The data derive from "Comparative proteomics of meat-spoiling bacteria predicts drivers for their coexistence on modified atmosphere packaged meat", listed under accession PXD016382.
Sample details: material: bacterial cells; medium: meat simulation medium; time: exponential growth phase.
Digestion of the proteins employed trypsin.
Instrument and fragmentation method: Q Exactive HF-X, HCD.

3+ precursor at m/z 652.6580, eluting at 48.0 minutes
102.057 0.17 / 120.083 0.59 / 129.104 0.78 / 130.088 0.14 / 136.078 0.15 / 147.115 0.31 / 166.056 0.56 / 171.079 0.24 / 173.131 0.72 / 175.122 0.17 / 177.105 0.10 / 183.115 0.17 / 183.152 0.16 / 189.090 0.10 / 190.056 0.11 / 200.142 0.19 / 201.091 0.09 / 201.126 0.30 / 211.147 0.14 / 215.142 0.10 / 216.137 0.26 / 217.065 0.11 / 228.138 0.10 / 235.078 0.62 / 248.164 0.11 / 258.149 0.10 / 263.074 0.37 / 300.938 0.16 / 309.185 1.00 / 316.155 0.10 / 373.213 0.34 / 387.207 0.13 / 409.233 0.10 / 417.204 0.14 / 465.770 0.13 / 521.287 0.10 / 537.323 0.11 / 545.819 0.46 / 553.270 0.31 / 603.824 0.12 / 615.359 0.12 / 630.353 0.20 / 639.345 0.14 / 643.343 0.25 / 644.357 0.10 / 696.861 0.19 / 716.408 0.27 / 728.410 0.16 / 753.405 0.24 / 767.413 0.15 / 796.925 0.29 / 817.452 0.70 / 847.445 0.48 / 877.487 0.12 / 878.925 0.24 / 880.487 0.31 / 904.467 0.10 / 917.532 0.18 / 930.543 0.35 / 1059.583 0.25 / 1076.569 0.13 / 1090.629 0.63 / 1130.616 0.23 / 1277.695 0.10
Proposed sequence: N(+0.98)M(+15.99)TSLDFAEITTNKPEK (confident, 99%)
Mods: deamidation on N1 and oxidation on M2; Formula: C83H134N20O32S; Monoisotopic mass: 1954.9194 Da; Precursor mass error: +16.8 ppm; Share of listed intensity explained: 47%; Bonds covered: 13 of 16; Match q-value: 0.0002; From protein: Large ribosomal subunit protein uL2 (rplB, A0A1D2JV97); Taxon: Brochothrix thermosphacta; Precursor neutral mass: 1954.952 Da; Order taken from the database: N1-M2, N13-K14, P15-E16
Ion assignments: 102.057 [immonium E], 120.083 [immonium F], 129.104 [y1-H2O], 130.088 [y1-NH3], 147.115 [y1], 235.078 [a2], 258.149 [y2-H2O], 263.074 [b2], 316.155 [internal SLD], 373.213 [y3], 409.233 [y7 2+], 417.204 [internal TSLD], 465.770 [y8 2+], 521.287 [y9-H2O 2+], 615.359 [y5], 630.353 [y11-H2O 2+], 639.345 [y11 2+], 696.861 [y12 2+], 716.408 [y6], 753.405 [y13 2+], 796.925 [y14 2+], 817.452 [y7], 847.445 [y15 2+], 930.543 [y8], 1059.583 [y9], 1130.616 [y10], 1277.695 [y11]